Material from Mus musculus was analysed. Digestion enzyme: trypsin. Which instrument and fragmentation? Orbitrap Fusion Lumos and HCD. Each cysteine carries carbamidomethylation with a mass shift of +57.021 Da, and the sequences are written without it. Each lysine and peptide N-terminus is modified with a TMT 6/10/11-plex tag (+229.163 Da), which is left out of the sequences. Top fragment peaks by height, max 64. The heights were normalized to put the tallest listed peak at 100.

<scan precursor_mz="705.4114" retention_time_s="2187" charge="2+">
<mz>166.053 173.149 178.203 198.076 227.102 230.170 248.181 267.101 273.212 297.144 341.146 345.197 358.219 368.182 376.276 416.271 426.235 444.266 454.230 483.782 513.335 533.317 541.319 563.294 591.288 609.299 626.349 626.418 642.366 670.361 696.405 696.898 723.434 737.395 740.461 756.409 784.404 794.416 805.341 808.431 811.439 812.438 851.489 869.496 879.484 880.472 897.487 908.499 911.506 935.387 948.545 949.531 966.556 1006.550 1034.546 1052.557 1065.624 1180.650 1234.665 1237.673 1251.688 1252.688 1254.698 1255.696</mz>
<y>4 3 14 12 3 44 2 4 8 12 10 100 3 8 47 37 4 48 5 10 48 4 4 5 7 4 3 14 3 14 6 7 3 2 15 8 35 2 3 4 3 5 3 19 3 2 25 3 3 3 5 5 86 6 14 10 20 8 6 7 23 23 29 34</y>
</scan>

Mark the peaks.
y1+ +K	376.276
y2+ +H	513.335
y3+ +L	626.418
y4+ +N	740.461
y5+ +E	869.496
y6+ +P	966.556
y6++	483.782
y7+ +V	1065.624
y7++	533.317
b1+ +D	345.197
b2+ +V	444.266
b3+ +P	541.319
b4+ +E	670.361
b5+ +N	784.404
b6+ +L	897.487
b7+ +H	1034.546
y4-NH3+	723.434
y5-H2O+	851.489
y6-H2O+	948.545
y6-NH3+	949.531
b6-H2O+	879.484
a2+	416.271
a4+	642.366
a5+	756.409
a7+	1006.550
p-H2O++	696.405
p-NH3++	696.898
int. PE	227.102
int. PEN	341.146
int. PENL	454.230
int. PENLH	591.288
tag ion	230.170

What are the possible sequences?
DVPENLHK
How sure: confident, 99%

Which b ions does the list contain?
b1, b2, b3, b4, b5, b6 and b7.

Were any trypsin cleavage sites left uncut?
No, none.